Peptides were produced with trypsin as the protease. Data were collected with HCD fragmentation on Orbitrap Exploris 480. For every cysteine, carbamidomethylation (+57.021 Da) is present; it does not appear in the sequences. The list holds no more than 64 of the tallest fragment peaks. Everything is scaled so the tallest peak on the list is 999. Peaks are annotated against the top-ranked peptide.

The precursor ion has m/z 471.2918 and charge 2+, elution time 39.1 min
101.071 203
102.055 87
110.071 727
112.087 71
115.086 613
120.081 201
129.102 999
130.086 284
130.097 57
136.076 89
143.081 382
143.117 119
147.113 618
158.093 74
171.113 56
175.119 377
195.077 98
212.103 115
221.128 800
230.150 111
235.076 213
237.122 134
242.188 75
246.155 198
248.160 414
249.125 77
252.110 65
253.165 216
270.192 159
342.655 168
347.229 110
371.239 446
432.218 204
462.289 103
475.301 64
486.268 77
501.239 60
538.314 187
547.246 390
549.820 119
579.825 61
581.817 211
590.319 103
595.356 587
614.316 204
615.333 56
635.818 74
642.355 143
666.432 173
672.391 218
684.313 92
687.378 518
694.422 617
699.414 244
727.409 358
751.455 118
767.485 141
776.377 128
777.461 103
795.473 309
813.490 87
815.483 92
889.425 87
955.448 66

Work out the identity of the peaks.
102.055	immonium E
112.087	immonium R-NH3
129.102	y1-H2O
130.086	y1-NH3
147.113	y1
230.150	y2-H2O
248.160	y2
253.165	b2-NH3
270.192	b2
347.229	y3
462.289	p-H2O^2+
595.356	b5
666.432	a6
672.391	y6
694.422	b6
777.461	b7-H2O
795.473	b7

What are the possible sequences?
LRPVEVTK (0.98)

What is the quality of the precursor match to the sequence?
Using the theoretical m/z of 471.2926, one obtains an error of -1.6 ppm.